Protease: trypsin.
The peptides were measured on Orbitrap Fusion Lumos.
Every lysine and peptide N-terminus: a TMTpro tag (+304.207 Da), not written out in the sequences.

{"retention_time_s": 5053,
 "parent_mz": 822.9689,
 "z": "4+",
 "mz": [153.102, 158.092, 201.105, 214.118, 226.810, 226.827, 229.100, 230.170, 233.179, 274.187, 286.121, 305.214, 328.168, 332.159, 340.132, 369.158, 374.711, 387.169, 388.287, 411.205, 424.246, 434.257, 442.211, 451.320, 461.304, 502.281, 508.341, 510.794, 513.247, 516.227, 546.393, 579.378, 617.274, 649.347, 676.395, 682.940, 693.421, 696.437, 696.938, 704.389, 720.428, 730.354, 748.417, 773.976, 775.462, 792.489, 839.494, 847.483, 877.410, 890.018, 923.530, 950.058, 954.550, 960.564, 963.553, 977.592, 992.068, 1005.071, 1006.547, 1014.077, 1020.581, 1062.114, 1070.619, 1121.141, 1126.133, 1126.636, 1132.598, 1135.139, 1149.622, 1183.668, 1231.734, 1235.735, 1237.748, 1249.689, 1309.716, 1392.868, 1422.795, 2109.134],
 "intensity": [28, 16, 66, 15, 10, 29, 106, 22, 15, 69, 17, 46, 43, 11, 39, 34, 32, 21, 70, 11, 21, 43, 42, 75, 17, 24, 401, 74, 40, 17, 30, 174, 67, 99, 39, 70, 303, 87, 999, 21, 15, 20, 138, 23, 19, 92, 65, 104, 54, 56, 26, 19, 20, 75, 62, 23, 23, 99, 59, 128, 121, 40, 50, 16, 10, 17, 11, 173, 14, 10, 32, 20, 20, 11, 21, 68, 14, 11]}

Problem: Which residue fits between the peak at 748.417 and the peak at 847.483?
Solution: A gap of 99.066 fits valine (V), residue mass 99.068.

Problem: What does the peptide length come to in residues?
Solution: 22 residues in total.

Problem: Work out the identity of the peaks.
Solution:
201.105: int PM-CO
214.118: int NV
229.100: int PM
286.121: int PGM
305.214: intact tag
328.168: int PMV
387.169: int PGMT
434.257: b1
442.211: int PMVN
451.320: y1
502.281: y7-NH3++
508.341: y2
510.794: y7++
513.247: int PMVNA
546.393: int LK
579.378: y3
649.347: b3
676.395: y4-NH3
693.421: y4
696.938: b7++
748.417: b4
773.976: b9++
775.462: y5-NH3
792.489: y5
839.494: b10++
847.483: b5
890.018: b11++
923.530: y6
954.550: b12-H2O++
960.564: b6
963.553: b12++
1005.071: b13-H2O++
1014.077: b13++
1020.581: y7
1062.114: b14-NH3++
1070.619: b14++
1126.133: b15-H2O++
1126.636: b15-NH3++
1132.598: y8-NH3
1135.139: b15++
1149.622: y8
1183.668: b16++
1392.868: b7

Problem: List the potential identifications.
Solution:
#1 ETNVVLKPGMTFTIEPMVNAGK (confident)

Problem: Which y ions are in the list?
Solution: y1, y2, y3, y4, y5, y6, y7 and y8.

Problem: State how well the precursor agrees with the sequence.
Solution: Since the calculated m/z is 822.9684, the error works out to +0.7 ppm.

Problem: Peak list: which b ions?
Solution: b1, b3, b4, b5, b6, b7, b9, b10, b11, b12, b13, b14, b15 and b16.

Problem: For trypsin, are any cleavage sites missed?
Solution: No missed sites.